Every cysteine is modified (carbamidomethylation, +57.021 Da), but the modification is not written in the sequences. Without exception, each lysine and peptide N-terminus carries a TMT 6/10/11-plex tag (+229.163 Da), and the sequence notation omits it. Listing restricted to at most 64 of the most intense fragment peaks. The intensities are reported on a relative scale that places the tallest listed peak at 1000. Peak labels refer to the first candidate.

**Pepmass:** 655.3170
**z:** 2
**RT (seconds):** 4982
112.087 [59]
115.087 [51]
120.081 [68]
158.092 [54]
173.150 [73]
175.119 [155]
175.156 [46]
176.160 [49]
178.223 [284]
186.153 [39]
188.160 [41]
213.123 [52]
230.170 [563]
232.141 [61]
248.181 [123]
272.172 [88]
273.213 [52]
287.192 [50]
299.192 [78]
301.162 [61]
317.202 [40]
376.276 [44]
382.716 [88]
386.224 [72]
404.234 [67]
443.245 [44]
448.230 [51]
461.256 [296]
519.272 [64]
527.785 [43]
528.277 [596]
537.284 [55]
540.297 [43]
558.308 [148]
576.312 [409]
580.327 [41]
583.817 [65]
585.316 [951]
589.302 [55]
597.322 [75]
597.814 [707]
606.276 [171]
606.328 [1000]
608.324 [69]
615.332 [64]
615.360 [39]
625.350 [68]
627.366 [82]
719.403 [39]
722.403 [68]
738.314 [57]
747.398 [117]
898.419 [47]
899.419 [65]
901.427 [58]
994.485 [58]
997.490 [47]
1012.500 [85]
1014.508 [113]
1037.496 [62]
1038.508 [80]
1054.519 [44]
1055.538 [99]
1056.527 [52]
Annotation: 175.119 y1+ +R | 232.141 y2+ +G | 287.192 b1+ +G | 461.256 b3+ +SS | 608.324 b4+ +F | 382.716 b5++ +R | 158.092 y1-NH3+ | 301.162 y3-H3PO4+ | 448.230 y4-H3PO4+ | 443.245 b3-H2O+ | 747.398 b5-NH3+ | 519.272 b8-H3PO4++ | 580.327 a4+ | 606.328 parent-H3PO4++ | 112.087 imm R-NH3 | 120.081 imm F | 230.170 intact tag
Putative peptide: GSSFRFS(ph)GR
Certainty: confident, 99%
Mods: phosphorylation on S7 | Error: +1.2 ppm | Intensity explained: 33% | Backbone bonds with an ion: 6 of 8 | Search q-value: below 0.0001 | From protein: FERM, ARHGEF and pleckstrin domain-containing protein 1 (Farp1, F8VPU2) | Protein positions: 334-342 | Measured neutral mass: 1308.619 Da | Residues the ladder does not order: F6-S7

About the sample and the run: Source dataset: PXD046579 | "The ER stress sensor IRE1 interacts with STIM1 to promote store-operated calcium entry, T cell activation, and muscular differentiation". Sample: Mus musculus. Lysis, trypsin digestion, TMT labelling, pooling, Fe-NTA phosphopeptide enrichment; nanoLC C18 180 min gradient on Orbitrap Fusion Lumos, DDA with HCD MS2 in Orbitrap. Conditions of this sample: strain: mouse embryonic fibroblasts; material: cells; medium: 25 mM glucose medium; extract: Fe-NTA phosphopeptide enrichment; mixed genotypes: IRE1 knockout and IRE1 knockout with IRE1-HA re-expression. enzyme=trypsin. Instrument: Orbitrap Fusion Lumos; fragmentation: HCD.